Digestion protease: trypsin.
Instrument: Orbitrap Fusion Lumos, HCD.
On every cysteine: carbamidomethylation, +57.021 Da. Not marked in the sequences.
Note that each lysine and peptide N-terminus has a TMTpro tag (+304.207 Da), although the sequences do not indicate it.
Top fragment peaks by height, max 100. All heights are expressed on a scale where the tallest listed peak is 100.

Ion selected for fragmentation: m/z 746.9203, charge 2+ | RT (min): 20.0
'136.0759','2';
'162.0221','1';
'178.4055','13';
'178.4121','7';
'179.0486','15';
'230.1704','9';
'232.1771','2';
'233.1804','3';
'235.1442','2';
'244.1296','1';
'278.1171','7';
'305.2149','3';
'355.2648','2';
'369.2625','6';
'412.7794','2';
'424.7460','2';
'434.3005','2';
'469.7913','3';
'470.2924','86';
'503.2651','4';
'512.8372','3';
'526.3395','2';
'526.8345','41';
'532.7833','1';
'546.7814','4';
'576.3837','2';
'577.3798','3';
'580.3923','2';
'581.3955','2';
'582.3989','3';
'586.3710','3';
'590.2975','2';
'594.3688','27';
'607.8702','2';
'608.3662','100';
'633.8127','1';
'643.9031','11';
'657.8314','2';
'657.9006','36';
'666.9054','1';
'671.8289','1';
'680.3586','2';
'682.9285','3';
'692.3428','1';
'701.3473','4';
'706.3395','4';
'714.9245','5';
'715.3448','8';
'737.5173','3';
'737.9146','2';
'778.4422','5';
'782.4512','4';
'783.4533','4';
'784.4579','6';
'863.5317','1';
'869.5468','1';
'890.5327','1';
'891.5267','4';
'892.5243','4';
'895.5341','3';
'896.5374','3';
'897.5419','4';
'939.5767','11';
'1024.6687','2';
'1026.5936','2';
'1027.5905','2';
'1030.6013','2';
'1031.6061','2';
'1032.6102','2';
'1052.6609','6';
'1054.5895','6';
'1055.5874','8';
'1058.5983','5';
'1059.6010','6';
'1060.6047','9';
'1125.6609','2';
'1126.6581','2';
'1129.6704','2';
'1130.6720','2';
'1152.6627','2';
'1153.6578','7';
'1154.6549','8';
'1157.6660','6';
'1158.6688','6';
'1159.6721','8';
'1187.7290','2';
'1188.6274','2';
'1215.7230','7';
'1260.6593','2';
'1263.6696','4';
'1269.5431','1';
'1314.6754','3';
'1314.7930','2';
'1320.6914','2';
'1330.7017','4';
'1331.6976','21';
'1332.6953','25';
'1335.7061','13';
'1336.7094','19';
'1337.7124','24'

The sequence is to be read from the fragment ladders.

The neutral mass calculated from the precursor m/z 746.9203 and charge 2+ is 1491.826 Da.

b ions, from the N-terminus, starting at a proton (1.007):
b1 737.5173: +736.5100 = K(+304.21) with the terminal +304.21
b3 939.5767: +202.0594 = possibly A + M, or D + S
b4 1052.6609: +113.0842 = L/I
b5 1215.7230: +163.0621 = Y
b6 1314.7930: +99.0700 = V
MH+ minus water minus the last b ion: 160.03 = C(+57.02)

Reading, N- to C-terminus: K[gap 202.0594]LYVC (unresolved stretches are given as masses). Any L could be I.

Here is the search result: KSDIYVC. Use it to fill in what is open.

- SD: calculated 202.059, observed 202.0594
Calculated mass 1491.825 Da; observed 1491.826 Da.

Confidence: highly likely, 85%
Matched peaks:
136.0759: imm Y
179.0486: y1
278.1171: y2
305.2149: tag ion
526.8345: b4++
608.3662: b5++
657.9006: b6++
737.5173: b1
737.9146: precursor-H2O++
939.5767: b3
1024.6687: a4
1052.6609: b4
1187.7290: a5
1215.7230: b5
1314.7930: b6